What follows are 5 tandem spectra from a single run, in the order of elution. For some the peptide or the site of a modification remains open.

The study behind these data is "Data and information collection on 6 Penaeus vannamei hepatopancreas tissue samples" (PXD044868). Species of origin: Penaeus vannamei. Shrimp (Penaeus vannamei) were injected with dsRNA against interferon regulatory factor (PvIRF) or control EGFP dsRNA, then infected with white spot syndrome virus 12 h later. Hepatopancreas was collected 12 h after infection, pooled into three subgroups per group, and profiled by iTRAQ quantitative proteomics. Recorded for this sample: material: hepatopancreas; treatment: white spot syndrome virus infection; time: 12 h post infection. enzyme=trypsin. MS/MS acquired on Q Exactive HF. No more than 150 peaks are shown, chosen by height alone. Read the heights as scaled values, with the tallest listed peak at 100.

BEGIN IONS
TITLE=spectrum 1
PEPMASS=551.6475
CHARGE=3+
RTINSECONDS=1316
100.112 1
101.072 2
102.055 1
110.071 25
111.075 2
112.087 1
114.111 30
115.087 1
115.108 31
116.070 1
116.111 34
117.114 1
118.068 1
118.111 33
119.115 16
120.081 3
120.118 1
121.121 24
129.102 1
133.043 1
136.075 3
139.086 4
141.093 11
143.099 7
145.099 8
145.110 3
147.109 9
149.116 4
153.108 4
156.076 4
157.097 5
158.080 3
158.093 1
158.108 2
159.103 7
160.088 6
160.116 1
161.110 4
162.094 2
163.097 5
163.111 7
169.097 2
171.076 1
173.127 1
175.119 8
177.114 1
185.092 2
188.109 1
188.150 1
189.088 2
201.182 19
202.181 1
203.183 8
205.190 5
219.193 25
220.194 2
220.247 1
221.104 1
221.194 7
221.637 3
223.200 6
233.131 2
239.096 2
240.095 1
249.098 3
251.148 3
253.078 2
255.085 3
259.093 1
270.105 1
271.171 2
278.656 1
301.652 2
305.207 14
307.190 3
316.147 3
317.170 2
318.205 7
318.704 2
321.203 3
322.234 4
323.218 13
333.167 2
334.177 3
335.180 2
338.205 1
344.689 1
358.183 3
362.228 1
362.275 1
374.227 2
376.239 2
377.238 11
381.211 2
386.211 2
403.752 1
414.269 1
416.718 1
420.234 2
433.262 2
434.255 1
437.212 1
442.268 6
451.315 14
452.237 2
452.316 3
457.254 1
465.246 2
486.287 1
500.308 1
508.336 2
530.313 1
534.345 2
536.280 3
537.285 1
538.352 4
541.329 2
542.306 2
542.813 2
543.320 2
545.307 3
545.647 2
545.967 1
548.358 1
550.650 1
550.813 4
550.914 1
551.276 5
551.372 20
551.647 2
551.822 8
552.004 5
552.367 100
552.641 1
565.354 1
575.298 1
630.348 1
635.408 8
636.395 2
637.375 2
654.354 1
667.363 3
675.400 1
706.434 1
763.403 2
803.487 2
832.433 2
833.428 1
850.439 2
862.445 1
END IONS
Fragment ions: 451.315 y1 +K[iTRAQ8plex] | 538.352 y2 +S | 635.408 y3 +P | 318.205 y3++ | 706.434 y4 +A | 803.487 y5 +P | 251.148 b2 +IH | 437.212 b4 +GE | 536.280 b5 +V | 763.403 b7 +VQ | 850.439 b8 +S | 832.433 b8-H2O | 416.718 b8-H2O++ | 465.246 b9-H2O++ | 545.967 prec-NH3+++ | 551.647 prec+++ | 101.072 immonium Q | 102.055 immonium E | 110.071 immonium H | 114.111 reporter ion | 115.108 reporter ion | 116.111 reporter ion | 117.114 reporter ion | 118.111 reporter ion | 119.115 reporter ion | 120.118 reporter ion | 121.121 reporter ion | 111.075 immonium H iso1 | 318.704 y3++ iso1 | 452.316 y1 iso1 | 537.285 b5 iso1
ID: IHGEVVQSPAPSK[iTRAQ8plex]
ID confidence: 0.75

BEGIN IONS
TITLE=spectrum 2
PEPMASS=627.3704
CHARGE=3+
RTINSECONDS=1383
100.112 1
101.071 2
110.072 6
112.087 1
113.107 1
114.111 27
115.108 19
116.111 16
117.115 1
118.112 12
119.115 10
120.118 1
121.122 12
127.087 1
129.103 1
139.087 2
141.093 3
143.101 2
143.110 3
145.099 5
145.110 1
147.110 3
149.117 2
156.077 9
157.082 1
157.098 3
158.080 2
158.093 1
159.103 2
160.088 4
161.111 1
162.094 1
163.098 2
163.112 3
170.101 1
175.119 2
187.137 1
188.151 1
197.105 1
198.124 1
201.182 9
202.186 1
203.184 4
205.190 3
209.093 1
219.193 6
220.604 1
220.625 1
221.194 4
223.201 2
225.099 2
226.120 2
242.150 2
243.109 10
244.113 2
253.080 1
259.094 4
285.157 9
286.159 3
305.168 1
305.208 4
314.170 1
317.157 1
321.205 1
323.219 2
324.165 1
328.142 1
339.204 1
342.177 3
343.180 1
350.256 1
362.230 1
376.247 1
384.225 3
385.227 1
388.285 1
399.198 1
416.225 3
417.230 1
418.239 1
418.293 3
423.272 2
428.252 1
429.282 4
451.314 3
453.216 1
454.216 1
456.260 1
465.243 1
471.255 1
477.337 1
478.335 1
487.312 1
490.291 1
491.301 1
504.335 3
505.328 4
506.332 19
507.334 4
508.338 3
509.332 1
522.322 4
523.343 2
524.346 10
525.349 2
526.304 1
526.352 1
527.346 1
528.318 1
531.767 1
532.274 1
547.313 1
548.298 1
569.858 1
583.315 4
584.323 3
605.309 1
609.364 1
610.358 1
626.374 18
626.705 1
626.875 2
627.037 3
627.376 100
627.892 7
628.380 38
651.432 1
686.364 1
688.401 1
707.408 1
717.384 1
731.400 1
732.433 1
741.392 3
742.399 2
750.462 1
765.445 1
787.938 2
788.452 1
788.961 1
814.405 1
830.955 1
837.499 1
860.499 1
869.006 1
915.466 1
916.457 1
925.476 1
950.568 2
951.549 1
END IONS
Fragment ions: 175.119 y1 +R | 160.088 y3++ +SG | 416.225 y4 +P | 741.392 y7 +PVE | 731.400 y11++ | 418.293 b1 +[iTRAQ8plex]-L | 505.328 b2 +S | 569.858 b5++ +SNK[iTRAQ8plex] | 732.433 b8++ +PVE | 158.093 y1-NH3 | 399.198 y4-NH3 | 487.312 b2-H2O | 688.401 b4-H2O | 609.364 b6-H2O++ | 477.337 a2 | 627.037 prec+++ | 112.087 immonium R-NH3 | 113.107 reporter ion | 114.111 reporter ion | 115.108 reporter ion | 116.111 reporter ion | 117.115 reporter ion | 118.112 reporter ion | 119.115 reporter ion | 120.118 reporter ion | 121.122 reporter ion | 417.230 y4 iso1 | 506.332 b2 iso1 | 507.334 b2 iso2 | 627.376 prec+++ iso1 | 742.399 y7 iso1
ID: [iTRAQ8plex]-LSSNK[iTRAQ8plex]PVEPSGR isolated at M+1
ID confidence: 0.45

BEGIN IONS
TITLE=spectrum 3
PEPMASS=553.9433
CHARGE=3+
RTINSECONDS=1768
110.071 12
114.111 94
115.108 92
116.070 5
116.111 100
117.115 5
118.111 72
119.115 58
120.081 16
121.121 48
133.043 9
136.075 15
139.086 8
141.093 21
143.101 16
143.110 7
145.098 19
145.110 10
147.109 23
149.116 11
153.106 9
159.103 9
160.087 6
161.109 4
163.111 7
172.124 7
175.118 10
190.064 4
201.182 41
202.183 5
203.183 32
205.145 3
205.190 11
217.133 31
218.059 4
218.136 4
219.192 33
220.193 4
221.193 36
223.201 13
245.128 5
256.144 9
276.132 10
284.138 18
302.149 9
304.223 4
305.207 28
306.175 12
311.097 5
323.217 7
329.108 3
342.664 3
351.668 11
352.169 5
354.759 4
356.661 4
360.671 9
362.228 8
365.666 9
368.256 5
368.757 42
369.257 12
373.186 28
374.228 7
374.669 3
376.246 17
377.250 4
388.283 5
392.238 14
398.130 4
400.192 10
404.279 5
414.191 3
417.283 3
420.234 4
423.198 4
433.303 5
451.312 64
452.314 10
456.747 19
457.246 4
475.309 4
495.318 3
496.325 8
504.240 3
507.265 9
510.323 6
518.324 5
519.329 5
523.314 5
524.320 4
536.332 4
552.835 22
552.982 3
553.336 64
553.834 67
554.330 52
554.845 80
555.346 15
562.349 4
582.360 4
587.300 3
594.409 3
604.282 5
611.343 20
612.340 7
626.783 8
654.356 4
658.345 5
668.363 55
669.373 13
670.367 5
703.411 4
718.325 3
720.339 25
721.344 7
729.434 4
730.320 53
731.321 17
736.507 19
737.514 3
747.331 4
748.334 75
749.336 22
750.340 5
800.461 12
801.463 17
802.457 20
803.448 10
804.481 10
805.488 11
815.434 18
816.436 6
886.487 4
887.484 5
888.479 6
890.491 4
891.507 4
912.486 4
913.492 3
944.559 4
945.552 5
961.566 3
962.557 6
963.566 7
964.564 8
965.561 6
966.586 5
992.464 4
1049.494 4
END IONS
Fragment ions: 451.312 y1 +K[iTRAQ8plex] | 611.343 y2 +C[Carbamidomethyl] | 306.175 y2++ | 668.363 y3 +G | 815.434 y4 +F | 912.486 y5 +P | 456.747 y5++ | 392.238 b1 +[iTRAQ8plex]-S | 507.265 b2 +D | 604.282 b3 +N[Ammonia-loss] | 748.334 b5 +GS | 992.464 b7 +PF | 1049.494 b8 +G | 433.303 y1-H2O | 730.320 b5-H2O | 720.339 a5 | 302.149 int PFG | 133.043 immonium C(cam) | 305.207 tag ion | 114.111 reporter ion | 115.108 reporter ion | 116.111 reporter ion | 117.115 reporter ion | 118.111 reporter ion | 119.115 reporter ion | 121.121 reporter ion | 452.314 y1 iso1 | 457.246 y5++ iso1 | 721.344 a5 iso1 | 731.321 b5-H2O iso1 | 749.336 b5 iso1 | 750.340 b5 iso2 | 816.436 y4 iso1 | 913.492 y5 iso1
ID: [iTRAQ8plex]-SDN[Ammonia-loss]GSPFGC[Carbamidomethyl]K[iTRAQ8plex]
ID confidence: 0.75

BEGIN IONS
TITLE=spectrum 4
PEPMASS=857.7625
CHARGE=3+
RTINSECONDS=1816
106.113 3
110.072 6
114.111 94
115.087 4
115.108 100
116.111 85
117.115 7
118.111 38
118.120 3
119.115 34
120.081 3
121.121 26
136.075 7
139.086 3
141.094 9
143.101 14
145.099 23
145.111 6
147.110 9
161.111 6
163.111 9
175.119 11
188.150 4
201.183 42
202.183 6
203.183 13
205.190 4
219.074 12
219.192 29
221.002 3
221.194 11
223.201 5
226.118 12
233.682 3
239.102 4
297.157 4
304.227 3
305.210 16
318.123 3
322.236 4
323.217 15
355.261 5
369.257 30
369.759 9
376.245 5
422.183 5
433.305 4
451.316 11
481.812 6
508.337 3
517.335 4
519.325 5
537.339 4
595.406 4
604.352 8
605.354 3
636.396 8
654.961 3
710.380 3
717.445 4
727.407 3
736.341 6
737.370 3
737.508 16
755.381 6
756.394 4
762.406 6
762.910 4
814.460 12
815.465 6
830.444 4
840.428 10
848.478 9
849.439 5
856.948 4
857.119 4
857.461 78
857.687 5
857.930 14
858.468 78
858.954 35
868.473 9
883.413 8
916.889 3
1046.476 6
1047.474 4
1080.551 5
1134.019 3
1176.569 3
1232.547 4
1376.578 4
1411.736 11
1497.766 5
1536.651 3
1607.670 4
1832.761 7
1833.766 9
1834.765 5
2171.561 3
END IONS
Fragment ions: 175.119 y1 +R | 422.183 y3 +SC[Carbamidomethyl] | 736.341 y6 +SQV | 883.413 y7 +F | 1046.476 y8 +Y | 1232.547 y10 +GE | 1376.578 y12 +GS | 1536.651 y13 +C[Carbamidomethyl] | 1607.670 y14 +A | 1832.761 y16 +PQ | 916.889 y16++ | 737.508 b1 +[iTRAQ8plex]-K[iTRAQ8plex] | 369.257 b1++ | 481.812 b3++ +PQ | 517.335 b4++ +A | 762.406 b9++ | 318.123 y2-NH3 | 508.337 b4-H2O++ | 297.157 int PQA | 136.075 immonium Y | 114.111 reporter ion | 115.108 reporter ion | 116.111 reporter ion | 117.115 reporter ion | 118.111 reporter ion | 118.120 reporter ion | 119.115 reporter ion | 121.121 reporter ion | 369.759 b1++ iso1 | 762.910 b9++ iso1 | 1047.474 y8 iso1 | 1833.766 y16 iso1 | 1834.765 y16 iso2
ID: [iTRAQ8plex]-K[iTRAQ8plex]PQAC[Carbamidomethyl]GSGEYFSQVSC[Carbamidomethyl]R isolated at M+2
ID confidence: 0.99
Order not shown by the fragments: P2-Q3, G6-S7, G8-E9, S12-V14, S15-C16

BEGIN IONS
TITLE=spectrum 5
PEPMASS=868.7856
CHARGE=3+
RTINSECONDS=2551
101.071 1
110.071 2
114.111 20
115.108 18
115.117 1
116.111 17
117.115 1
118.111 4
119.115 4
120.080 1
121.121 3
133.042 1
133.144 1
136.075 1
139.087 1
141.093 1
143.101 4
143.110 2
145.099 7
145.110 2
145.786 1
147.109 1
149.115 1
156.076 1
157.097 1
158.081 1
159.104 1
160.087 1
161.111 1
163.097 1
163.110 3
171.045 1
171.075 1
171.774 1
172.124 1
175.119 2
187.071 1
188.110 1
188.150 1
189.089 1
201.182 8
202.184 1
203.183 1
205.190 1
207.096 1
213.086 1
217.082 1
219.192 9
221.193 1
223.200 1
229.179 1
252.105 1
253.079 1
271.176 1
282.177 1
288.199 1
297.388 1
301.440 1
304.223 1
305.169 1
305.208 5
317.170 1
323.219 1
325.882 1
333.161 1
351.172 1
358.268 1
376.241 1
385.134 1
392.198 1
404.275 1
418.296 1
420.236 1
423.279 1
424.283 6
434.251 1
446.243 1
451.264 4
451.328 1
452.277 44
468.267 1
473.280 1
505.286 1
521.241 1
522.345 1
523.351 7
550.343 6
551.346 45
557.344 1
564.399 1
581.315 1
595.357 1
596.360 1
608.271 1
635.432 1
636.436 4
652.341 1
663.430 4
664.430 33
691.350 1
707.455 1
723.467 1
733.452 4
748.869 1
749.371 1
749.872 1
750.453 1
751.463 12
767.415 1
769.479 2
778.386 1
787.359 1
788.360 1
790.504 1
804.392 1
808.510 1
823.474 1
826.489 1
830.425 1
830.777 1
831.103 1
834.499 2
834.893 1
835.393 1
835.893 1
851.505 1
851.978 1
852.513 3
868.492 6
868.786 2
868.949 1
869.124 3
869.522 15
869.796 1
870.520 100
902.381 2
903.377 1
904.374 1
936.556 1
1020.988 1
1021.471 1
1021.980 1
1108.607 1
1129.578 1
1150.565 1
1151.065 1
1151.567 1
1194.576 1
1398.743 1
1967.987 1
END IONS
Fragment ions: 564.399 y2 +IK[iTRAQ8plex] | 823.474 y5 +GSD | 936.556 y6 +L | 1108.607 y8 +GD | 851.978 y13++ | 217.082 b2 +DT | 787.359 b7 | 902.381 b8 +D | 691.350 b12++ | 748.869 b13++ +D | 834.893 b15++ +GD | 1020.988 b19++ | 652.341 y10-NH3++ | 385.134 b4-H2O | 189.089 a2 | 868.786 prec+++ | 114.111 reporter ion | 115.108 reporter ion | 115.117 reporter ion | 116.111 reporter ion | 117.115 reporter ion | 118.111 reporter ion | 119.115 reporter ion | 121.121 reporter ion | 749.371 b13++ iso1 | 749.872 b13++ iso2 | 788.360 b7 iso1 | 835.393 b15++ iso1 | 835.893 b15++ iso2 | 869.124 prec+++ iso1 | 903.377 b8 iso1 | 904.374 b8 iso2
ID: DTGELRDDIRLPDGDLGSDIK[iTRAQ8plex]
ID confidence: 0.60